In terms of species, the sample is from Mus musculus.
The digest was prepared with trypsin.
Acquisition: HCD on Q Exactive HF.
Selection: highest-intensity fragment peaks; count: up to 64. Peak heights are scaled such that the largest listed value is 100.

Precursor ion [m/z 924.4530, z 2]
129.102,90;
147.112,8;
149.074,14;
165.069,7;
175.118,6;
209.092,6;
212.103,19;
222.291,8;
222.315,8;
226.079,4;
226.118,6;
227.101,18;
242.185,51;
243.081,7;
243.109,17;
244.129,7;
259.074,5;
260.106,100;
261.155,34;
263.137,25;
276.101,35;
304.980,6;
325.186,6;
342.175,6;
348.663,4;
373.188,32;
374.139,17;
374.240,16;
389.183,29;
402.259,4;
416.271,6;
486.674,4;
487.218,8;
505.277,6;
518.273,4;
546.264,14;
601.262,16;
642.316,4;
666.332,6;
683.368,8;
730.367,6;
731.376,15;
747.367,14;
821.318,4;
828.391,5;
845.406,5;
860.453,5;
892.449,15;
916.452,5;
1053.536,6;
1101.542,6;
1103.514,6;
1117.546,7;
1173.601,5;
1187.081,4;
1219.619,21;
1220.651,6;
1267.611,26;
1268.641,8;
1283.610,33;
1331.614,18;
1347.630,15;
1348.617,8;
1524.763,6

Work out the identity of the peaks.
  147.112 y1
  261.155 y2
  374.240 y3
  505.277 y4
  731.376 y6
  845.406 y7
  1331.614 y11
  730.367 y12²⁺
  276.101 b2
  389.183 b3
  1117.546 b9
  129.102 y1-H2O
  244.129 y2-NH3
  828.391 y7-NH3
  212.103 b2-CH4SO
  259.074 b2-NH3
  325.186 b3-CH4SO
  1053.536 b9-CH4SO
  892.449 p-CH4SO²⁺
  373.188 internal-KPM(ox)
  374.139 internal-PM(ox)E
  487.218 internal-PM(ox)EI
  601.262 internal-PM(ox)EIN

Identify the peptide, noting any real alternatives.
M(ox)QLKPM(ox)EINPEMLNK
Estimated confidence: confident, 99%

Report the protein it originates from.
Ubiquitin carboxyl-terminal hydrolase isozyme L1 (Uchl1, Q9R0P9), residues 1 to 15.

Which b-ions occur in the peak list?
b2, b3 and b9.